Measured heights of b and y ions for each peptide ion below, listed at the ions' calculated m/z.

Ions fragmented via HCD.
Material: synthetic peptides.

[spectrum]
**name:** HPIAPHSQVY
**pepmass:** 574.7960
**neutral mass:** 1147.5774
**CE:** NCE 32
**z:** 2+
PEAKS
182.081 (21) [y_1]
235.119 (67) [b_2]
258.650 (2) [b_5^2+]
281.150 (15) [y_2]
327.180 (28) [b_6^2+]
348.203 (7) [b_3]
370.696 (34) [b_7^2+]
409.208 (2) [y_3]
419.240 (21) [b_4]
434.725 (100) [b_8^2+]
484.259 (35) [b_9^2+]
496.240 (2) [y_4]
506.267 (20) [y_9^2+]
516.293 (23) [b_5]
633.299 (10) [y_5]
653.352 (18) [b_6]
730.352 (35) [y_6]
740.384 (10) [b_7]
801.389 (18) [y_7]
868.442 (6) [b_8]
914.473 (9) [y_8]
1011.526 (29) [y_9]

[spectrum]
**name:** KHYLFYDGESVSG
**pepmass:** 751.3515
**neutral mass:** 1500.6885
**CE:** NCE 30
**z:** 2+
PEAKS
163.071 (100) [y_2]
262.140 (13) [y_3]
266.161 (28) [b_2]
349.172 (4) [y_4]
429.224 (31) [b_3]
484.237 (11) [b_7^2+]
512.748 (8) [b_8^2+]
542.309 (40) [b_4]
577.269 (39) [b_9^2+]
620.785 (63) [b_10^2+]
650.263 (3) [y_7]
670.320 (13) [b_11^2+]
689.377 (38) [b_5]
713.836 (15) [b_12^2+]
813.326 (7) [y_8]
852.440 (28) [b_6]
967.467 (38) [b_7]
1024.489 (13) [b_8]
1153.531 (39) [b_9]
1240.563 (54) [b_10]
1339.632 (12) [b_11]

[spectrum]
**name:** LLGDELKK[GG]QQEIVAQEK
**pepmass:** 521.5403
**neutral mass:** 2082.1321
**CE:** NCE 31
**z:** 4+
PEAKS
147.113 (8) [y_1]
227.175 (29) [b_2]
276.155 (11) [y_2]
284.197 (3) [b_3]
287.663 (4) [y_5^2+]
344.205 (3) [y_6^2+]
399.224 (4) [b_4]
404.214 (12) [y_3]
466.253 (4) [b_11^3+]
472.756 (2) [y_8^2+]
475.251 (59) [y_4]
519.298 (3) [y_12^3+]
528.266 (9) [b_5]
562.312 (4) [y_13^3+]
574.320 (100) [y_5]
600.655 (14) [y_14^3+]
619.662 (31) [y_15^3+]
641.350 (3) [b_6]
646.349 (2) [b_16^3+]
657.357 (23) [y_16^3+]
657.854 (6) [y_10^2+]
687.404 (48) [y_6]
698.875 (11) [b_11^2+]
721.902 (21) [y_11^2+]
755.417 (1) [b_12^2+]
778.444 (14) [y_12^2+]
816.446 (24) [y_7]
842.965 (8) [y_13^2+]
900.479 (6) [y_14^2+]
928.989 (12) [y_15^2+]
944.505 (8) [y_8]
1072.563 (1) [y_9]

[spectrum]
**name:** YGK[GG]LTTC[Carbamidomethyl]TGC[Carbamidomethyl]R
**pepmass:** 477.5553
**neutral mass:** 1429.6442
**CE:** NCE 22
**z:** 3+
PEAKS
175.119 (3) [y_1]
221.092 (6) [b_2]
247.113 (11) [y_4^2+]
327.128 (34) [y_5^2+]
335.150 (3) [y_2]
339.184 (10) [b_5^2+]
377.652 (29) [y_6^2+]
389.708 (12) [b_6^2+]
392.171 (56) [y_3]
428.176 (12) [y_7^2+]
463.230 (13) [b_3]
469.724 (8) [b_7^2+]
484.718 (5) [y_8^2+]
493.219 (100) [y_4]
520.247 (4) [b_8^2+]
576.314 (16) [b_4]
605.787 (24) [y_9^2+]
634.298 (39) [y_10^2+]
653.249 (83) [y_5]
677.362 (22) [b_5]
754.297 (28) [y_6]
778.409 (21) [b_6]
855.345 (6) [y_7]
938.440 (3) [b_7]
968.429 (4) [y_8]

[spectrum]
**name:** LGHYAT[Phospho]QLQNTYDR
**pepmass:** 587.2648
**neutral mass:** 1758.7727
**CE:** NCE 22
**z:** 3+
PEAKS
175.119 (8) [y_1]
290.146 (6) [y_2]
334.654 (4) [y_5^2+]
398.683 (20) [y_6^2+]
426.176 (4) [b_7^2+]
453.209 (20) [y_3]
455.225 (10) [y_7^2+]
471.235 (3) [b_4]
482.718 (11) [b_8^2+]
542.272 (9) [b_5]
546.747 (19) [b_9^2+]
554.257 (30) [y_4]
603.769 (8) [b_10^2+]
654.293 (6) [b_11^2+]
668.300 (100) [y_5]
796.358 (53) [y_6]
851.345 (20) [b_7]
909.442 (8) [y_7]
964.429 (18) [b_8]
1092.487 (4) [b_9]

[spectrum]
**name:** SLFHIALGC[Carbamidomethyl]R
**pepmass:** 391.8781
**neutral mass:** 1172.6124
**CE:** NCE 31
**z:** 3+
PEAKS
175.119 (12) [y_1]
201.123 (7) [b_2]
335.150 (5) [y_2]
392.171 (57) [y_3]
413.721 (30) [y_7^2+]
485.251 (12) [b_4]
487.255 (12) [y_8^2+]
505.255 (35) [y_4]
576.292 (94) [y_5]
598.335 (5) [b_5]
669.372 (5) [b_6]
689.376 (100) [y_6]
826.435 (6) [y_7]

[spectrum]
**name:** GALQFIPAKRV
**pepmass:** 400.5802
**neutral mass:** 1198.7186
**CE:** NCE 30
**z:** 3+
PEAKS
129.066 (10) [b_2]
242.150 (27) [b_3]
274.187 (2) [y_2]
285.690 (52) [y_5^2+]
342.232 (4) [y_6^2+]
402.282 (4) [y_3]
415.766 (5) [y_7^2+]
473.319 (9) [y_4]
479.795 (10) [y_8^2+]
517.277 (1) [b_5]
536.337 (5) [y_9^2+]
570.372 (100) [y_5]
683.456 (13) [y_6]
830.525 (18) [y_7]

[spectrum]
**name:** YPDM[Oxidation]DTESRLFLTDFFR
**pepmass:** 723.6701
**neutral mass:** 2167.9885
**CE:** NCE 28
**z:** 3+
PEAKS
175.119 (12) [y_1]
261.123 (18) [b_2]
376.150 (12) [b_3]
469.256 (29) [y_3]
556.222 (6) [b_9^2+]
584.283 (6) [y_4]
607.838 (6) [y_9^2+]
651.354 (71) [y_10^2+]
685.330 (18) [y_5]
686.298 (12) [b_11^2+]
715.875 (12) [y_11^2+]
766.399 (41) [y_12^2+]
798.414 (18) [y_6]
823.912 (35) [y_13^2+]
850.877 (18) [b_14^2+]
868.303 (12) [b_7]
897.430 (35) [y_14^2+]
945.483 (6) [y_7]
954.943 (100) [y_15^2+]
1003.470 (53) [y_16^2+]

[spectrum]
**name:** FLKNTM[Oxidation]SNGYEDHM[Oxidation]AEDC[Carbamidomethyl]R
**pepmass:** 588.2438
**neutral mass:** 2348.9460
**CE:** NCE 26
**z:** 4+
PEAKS
261.160 (22) [b_2]
335.150 (40) [y_2]
376.194 (16) [b_6^2+]
399.149 (2) [y_6^2+]
419.710 (2) [b_7^2+]
447.833 (2) [y_10^3+]
450.177 (4) [y_3]
466.840 (1) [y_11^3+]
467.679 (7) [y_7^2+]
476.731 (4) [b_8^2+]
503.298 (2) [b_4]
504.854 (2) [y_12^3+]
505.242 (5) [b_9^2+]
525.192 (10) [y_8^2+]
589.714 (23) [y_9^2+]
604.345 (10) [b_5]
650.256 (9) [y_5]
671.245 (19) [y_10^2+]
697.272 (100) [y_17^3+]
699.756 (69) [y_11^2+]
734.966 (37) [y_18^3+]
751.381 (7) [b_6]
756.778 (24) [y_12^2+]
797.292 (8) [y_6]
800.294 (49) [y_13^2+]
838.413 (2) [b_7]
981.357 (4) [y_16^2+]